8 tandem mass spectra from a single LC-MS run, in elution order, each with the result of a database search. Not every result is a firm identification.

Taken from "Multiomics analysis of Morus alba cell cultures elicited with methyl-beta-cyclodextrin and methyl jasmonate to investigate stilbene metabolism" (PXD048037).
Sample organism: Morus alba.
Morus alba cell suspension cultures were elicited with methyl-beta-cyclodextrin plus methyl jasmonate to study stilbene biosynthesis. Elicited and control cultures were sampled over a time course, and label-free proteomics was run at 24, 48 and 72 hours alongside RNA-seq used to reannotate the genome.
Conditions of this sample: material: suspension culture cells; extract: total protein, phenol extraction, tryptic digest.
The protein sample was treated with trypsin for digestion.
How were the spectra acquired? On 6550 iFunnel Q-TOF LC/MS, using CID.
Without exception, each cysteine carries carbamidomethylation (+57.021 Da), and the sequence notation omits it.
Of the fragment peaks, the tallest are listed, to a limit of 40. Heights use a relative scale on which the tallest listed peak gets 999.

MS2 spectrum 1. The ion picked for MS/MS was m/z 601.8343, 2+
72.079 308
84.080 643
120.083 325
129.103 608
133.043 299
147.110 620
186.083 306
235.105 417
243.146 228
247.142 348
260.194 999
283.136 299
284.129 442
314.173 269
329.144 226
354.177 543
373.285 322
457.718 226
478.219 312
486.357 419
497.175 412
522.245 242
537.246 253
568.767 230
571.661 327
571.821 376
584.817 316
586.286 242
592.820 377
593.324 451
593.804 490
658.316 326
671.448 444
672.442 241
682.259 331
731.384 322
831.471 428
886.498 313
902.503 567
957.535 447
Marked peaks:
147.110 y(1) +K
260.194 y(2) +L
373.285 y(3) +L
486.357 y(4) +L
671.448 y(6) +NA
831.471 y(7) +C
902.503 y(8) +A
129.103 y(1)-H2O
283.136 b(2)-H2O
284.129 b(2)-NH3
354.177 b(3)-H2O
592.820 p-H2O++
593.324 p-NH3++
84.080 imm K-NH3
133.043 imm C(cam)
Candidate peptides:
1. EK(carb)ACNALLLK [85%]
Elemental formula: C51H91N15O16S
Theoretical neutral mass: 1201.6489 Da
Neutral mass: 1201.654 Da

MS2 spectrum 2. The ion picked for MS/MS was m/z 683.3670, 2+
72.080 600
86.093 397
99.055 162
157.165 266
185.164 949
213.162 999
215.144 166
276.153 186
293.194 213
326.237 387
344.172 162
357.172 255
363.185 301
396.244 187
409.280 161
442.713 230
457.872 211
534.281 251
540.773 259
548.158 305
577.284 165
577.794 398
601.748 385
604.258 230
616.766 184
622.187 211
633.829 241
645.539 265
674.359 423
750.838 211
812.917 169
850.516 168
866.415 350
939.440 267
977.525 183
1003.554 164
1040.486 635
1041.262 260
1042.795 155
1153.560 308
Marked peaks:
276.153 y(2) +EK
363.185 y(3) +S
939.440 y(9)
1040.486 y(10) +T
1153.560 y(11) +L
577.284 y(11)++
633.829 y(12)++ +I
213.162 b(2) +VI
326.237 b(3) +L
1003.554 b(10)
409.280 b(4)-H2O
185.164 a(2)
674.359 p-H2O++
72.080 imm V
86.093 imm L/I
Candidate peptides:
1. VILTGYN(deam)GIASEK [85%]
Elemental formula: C61H100N14O21
Theoretical neutral mass: 1364.7187 Da
Neutral mass: 1364.719 Da

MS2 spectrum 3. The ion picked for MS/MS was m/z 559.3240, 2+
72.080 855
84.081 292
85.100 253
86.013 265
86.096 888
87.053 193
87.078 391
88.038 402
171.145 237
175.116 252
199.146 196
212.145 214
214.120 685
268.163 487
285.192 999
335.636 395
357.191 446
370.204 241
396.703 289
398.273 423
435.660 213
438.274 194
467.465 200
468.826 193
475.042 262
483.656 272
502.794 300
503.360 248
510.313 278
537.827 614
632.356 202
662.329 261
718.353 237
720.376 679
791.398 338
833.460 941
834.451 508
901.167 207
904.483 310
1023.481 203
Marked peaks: nothing assigned
Candidate peptides: unidentified
Neutral mass: 1116.633 Da

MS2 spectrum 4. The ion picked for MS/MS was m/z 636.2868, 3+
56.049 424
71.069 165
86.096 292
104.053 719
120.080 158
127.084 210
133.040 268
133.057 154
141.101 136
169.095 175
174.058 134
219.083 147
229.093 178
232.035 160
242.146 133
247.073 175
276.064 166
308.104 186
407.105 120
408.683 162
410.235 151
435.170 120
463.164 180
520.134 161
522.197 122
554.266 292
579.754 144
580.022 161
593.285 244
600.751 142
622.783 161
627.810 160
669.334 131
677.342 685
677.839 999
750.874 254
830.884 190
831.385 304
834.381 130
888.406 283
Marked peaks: nothing assigned
Candidate peptides: unidentified
Neutral mass: 1905.839 Da

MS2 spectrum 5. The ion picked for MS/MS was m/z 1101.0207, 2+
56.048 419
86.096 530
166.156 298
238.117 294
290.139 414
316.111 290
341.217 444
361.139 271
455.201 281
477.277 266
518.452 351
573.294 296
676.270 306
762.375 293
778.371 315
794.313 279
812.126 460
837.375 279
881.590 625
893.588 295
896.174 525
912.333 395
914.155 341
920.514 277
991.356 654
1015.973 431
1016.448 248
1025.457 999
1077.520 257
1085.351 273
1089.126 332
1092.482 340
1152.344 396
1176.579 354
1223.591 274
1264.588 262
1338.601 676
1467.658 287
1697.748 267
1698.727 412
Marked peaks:
837.375 y(7)
1025.457 y(9) +ST
1223.591 y(11) +VV
1338.601 y(12) +D
1467.658 y(13) +E
1697.748 y(15) +TE
1015.973 y(18)++ +LGY
341.217 b(4)
1077.520 b(10)
1176.579 b(11) +V
86.096 imm L/I
Candidate peptides:
1. GILGYTEEDVVSTDFIGDS(fo)R [35%]
Neutral mass: 2200.027 Da

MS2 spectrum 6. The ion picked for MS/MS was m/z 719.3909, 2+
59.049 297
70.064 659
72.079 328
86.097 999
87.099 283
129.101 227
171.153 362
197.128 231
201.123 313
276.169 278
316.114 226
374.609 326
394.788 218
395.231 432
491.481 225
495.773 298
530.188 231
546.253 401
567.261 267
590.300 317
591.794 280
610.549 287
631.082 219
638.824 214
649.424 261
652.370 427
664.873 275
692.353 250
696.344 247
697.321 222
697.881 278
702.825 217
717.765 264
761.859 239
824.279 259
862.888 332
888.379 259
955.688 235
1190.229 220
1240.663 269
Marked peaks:
395.231 y(3) +TFK
652.370 y(6) +GSL
129.101 y(1)-H2O
276.169 y(2)-H2O
201.123 a(2)
86.097 imm L/I
Candidate peptides:
1. LDLCK(carb)LGSLTFK [35%]
Neutral mass: 1436.767 Da

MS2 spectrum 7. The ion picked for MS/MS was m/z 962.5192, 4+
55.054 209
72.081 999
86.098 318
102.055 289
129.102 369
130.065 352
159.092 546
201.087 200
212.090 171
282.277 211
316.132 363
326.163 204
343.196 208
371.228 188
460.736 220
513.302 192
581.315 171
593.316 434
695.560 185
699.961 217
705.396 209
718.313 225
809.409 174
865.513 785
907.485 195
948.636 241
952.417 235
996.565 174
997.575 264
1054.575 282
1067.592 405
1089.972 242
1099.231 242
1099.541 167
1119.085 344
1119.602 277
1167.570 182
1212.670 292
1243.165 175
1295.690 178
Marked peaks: nothing assigned
Candidate peptides: unknown
Neutral mass: 3846.048 Da

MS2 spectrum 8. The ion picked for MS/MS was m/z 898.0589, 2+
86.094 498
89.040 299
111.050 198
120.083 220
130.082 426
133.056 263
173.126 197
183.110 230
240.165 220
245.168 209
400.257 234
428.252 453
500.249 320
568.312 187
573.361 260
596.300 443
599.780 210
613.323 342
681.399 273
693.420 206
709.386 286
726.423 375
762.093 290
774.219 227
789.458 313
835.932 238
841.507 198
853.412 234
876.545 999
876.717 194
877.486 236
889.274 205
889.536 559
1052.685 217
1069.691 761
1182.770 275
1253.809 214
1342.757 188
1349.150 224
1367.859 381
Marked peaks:
1069.691 y(9)
1182.770 y(10) +I
1253.809 y(11) +A
1367.859 y(12) +N
841.507 y(15)++ +SNL
428.252 b(4)
613.323 b(6) +NA
726.423 b(7) +I
1052.685 y(9)-NH3
183.110 b(2)-H2O
596.300 b(6)-NH3
709.386 b(7)-NH3
173.126 a(2)
889.536 p-NH3++
86.094 imm L/I
Candidate peptides:
1. ISNLNAIVKILELALK(carb) [30%]
2. ISNLNAIVK(carb)ILELALK [10%]
The site of the modification is ambiguous.
Neutral mass: 1794.103 Da